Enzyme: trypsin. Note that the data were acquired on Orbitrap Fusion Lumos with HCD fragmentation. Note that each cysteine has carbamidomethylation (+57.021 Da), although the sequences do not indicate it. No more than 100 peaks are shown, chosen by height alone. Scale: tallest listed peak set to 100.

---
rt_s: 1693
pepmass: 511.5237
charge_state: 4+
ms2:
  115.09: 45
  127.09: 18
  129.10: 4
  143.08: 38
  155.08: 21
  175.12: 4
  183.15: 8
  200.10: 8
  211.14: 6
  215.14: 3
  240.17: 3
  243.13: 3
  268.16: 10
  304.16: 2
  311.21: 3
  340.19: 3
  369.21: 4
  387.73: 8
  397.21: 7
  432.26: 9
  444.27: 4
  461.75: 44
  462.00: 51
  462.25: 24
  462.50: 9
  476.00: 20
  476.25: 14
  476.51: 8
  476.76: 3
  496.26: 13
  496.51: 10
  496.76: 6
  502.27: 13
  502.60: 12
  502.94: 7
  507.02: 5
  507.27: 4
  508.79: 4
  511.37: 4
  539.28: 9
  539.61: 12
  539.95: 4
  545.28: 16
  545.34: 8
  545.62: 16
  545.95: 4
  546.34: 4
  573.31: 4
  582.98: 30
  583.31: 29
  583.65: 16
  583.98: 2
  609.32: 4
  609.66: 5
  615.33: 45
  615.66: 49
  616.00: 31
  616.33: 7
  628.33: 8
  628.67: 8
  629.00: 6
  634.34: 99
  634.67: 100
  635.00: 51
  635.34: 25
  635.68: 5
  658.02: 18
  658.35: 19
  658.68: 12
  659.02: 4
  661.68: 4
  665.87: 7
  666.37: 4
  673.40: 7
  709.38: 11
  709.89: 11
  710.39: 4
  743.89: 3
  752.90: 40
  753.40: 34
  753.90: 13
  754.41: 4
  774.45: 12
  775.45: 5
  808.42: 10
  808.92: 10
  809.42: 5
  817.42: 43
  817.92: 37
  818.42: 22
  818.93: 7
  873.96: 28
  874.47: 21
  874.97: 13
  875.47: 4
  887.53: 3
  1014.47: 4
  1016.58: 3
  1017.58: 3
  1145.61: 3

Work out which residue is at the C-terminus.
R, arginine.

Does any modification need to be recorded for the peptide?
Nope.

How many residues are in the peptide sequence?
Residue count: 19.

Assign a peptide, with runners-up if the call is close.
AAGPLESSGKEEITQLKER
Probability correct: 99%

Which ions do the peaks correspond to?
a(2): 115.09
GP-28 internal: 127.09
b(2): 143.08
GP internal: 155.08
y(1): 175.12
PL-28 internal: 183.15
b(3): 200.10
PL internal: 211.14
IT internal: 215.14
LE internal: 243.13
GPL internal: 268.16
y(2): 304.16
PLE internal: 340.19
y(6)^2+: 387.73
GPLE internal: 397.21
y(3): 432.26
y(7)^2+: 444.27
y(16)^4+: 461.75
y(16)^4+ 13C: 462.00
y(16)^4+ 13C2: 462.25
y(16)^4+ 13C3: 462.50
y(17)^4+: 476.00
y(17)^4+ 13C: 476.25
y(17)^4+ 13C2: 476.51
y(17)^4+ 13C3: 476.76
y(13)^3+: 502.27
y(13)^3+ 13C: 502.60
y(13)^3+ 13C2: 502.94
precursor-18^4+: 507.02
precursor-17^4+: 507.27
y(8)^2+: 508.79
b(6): 539.28
y(14)^3+: 545.28
y(4): 545.34
y(14)^3+ 13C: 545.62
y(14)^3+ 13C2: 545.95
y(4) 13C: 546.34
y(9)^2+: 573.31
y(15)^3+: 582.98
y(15)^3+ 13C: 583.31
y(15)^3+ 13C2: 583.65
y(15)^3+ 13C3: 583.98
y(16)^3+: 615.33
y(16)^3+ 13C: 615.66
y(16)^3+ 13C2: 616.00
y(16)^3+ 13C3: 616.33
y(17)^3+: 634.34
y(17)^3+ 13C: 634.67
y(17)^3+ 13C2: 635.00
y(17)^3+ 13C3: 635.34
y(18)^3+: 658.02
y(18)^3+ 13C: 658.35
y(18)^3+ 13C2: 658.68
y(18)^3+ 13C3: 659.02
y(11)^2+: 665.87
y(11)^2+ 13C: 666.37
y(5): 673.40
y(12)^2+: 709.38
y(12)^2+ 13C: 709.89
y(12)^2+ 13C2: 710.39
y(13)-18^2+: 743.89
y(13)^2+: 752.90
y(13)^2+ 13C: 753.40
y(13)^2+ 13C2: 753.90
y(13)^2+ 13C3: 754.41
y(6): 774.45
y(6) 13C: 775.45
y(14)-18^2+: 808.42
y(14)-18^2+ 13C: 808.92
y(14)-18^2+ 13C2: 809.42
y(14)^2+: 817.42
y(14)^2+ 13C: 817.92
y(14)^2+ 13C2: 818.42
y(14)^2+ 13C3: 818.93
y(15)^2+: 873.96
y(15)^2+ 13C: 874.47
y(15)^2+ 13C2: 874.97
y(15)^2+ 13C3: 875.47
y(7): 887.53
y(8): 1016.58
y(8) 13C: 1017.58
y(9): 1145.61